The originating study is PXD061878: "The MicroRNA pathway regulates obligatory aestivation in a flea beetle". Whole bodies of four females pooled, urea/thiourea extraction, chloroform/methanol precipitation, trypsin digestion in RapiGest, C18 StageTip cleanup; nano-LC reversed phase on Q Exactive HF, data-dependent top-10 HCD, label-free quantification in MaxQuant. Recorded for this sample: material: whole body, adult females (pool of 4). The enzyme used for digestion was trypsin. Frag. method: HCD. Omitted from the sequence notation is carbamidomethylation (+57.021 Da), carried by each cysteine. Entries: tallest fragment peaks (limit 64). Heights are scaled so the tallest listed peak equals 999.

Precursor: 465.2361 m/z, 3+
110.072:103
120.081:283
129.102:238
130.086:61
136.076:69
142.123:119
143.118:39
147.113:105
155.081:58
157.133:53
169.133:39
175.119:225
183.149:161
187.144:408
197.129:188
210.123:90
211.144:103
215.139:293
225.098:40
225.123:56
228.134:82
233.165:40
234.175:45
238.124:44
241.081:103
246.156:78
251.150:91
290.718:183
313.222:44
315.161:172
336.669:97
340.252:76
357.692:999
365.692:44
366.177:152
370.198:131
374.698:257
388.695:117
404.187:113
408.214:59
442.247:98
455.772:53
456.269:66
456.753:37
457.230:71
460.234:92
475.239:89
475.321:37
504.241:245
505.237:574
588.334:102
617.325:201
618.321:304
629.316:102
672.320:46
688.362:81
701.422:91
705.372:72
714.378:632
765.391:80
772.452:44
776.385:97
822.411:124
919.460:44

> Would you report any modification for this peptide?
Negative.

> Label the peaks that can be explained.
175.119 is y1 +R, 404.187 is y3 +ND, 505.237 is y4 +T, 618.321 is y5 +L, 765.391 is y6 +F, 822.411 is y7 +G, 919.460 is y8 +P, 460.234 is y8²⁺, 251.150 is b2 +HL, 475.239 is b4 +HS, 238.124 is b4²⁺, 629.316 is b6 +PG, 315.161 is b6²⁺, 776.385 is b7 +F, 388.695 is b7²⁺, 370.198 is b3-H2O, 457.230 is b4-H2O, 110.072 is imm(H), 120.081 is imm(F)

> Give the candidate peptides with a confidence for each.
{"HLHSPGFLTNDR": 0.99}

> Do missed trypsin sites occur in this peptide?
There are none.

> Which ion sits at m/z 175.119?
The peak at m/z 175.119 belongs to y1, i.e. the last residue (R), charge 1+.

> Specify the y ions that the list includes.
y1, y3, y4, y5, y6, y7 and y8.

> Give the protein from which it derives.
Moesin/ezrin/radixin homolog 1 (PSYICH_LOCUS7310, A0A9P0GAJ8), residues 142 to 153.